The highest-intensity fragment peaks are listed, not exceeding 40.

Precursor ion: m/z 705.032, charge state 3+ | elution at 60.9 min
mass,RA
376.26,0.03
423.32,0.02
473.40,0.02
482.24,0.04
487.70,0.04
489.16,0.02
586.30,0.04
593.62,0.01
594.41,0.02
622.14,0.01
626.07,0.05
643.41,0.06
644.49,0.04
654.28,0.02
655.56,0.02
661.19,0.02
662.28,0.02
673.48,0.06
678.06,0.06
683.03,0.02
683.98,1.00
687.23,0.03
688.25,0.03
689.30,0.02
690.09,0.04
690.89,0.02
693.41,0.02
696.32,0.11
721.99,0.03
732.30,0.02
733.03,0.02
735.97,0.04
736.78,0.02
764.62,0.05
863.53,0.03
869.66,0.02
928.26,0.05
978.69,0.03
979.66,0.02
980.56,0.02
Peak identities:
y1+	376.26
y3+	586.30
y4+	643.41
y6+	863.53
b10++	735.97
b11++	764.62
b2-NH3+	482.24
First choice: [TMT6plex]-RLGC[Carbamidomethyl]EEM[Oxidation]EGYGPLK[TMT6plex]
Conf.: very high, 99%
Also possible: none found
PTMs: a TMT 6/10/11-plex tag on the N-terminus, carbamidomethylation on C4, oxidation on M7 and a TMT 6/10/11-plex tag on K14; Theoretical neutral mass: 2112.0749 Da; Backbone bonds with an ion: 4 of 13

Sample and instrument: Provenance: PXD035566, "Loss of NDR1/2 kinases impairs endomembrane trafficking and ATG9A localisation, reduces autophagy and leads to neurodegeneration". This one is from Mus musculus. Recorded for this sample: strain: C57BL/6J background; material: hippocampus; time: postnatal day 20; extract: total proteome (phospho-enrichment flow-through), high-pH reversed-phase fraction; tmt mix: 5 control and 5 Ndr1/2 double knockout hippocampi; fraction: high-pH fraction 4. The digestion used trypsin. Acquired on Orbitrap Eclipse with CID. Fragment tolerance: 0.5 m/z.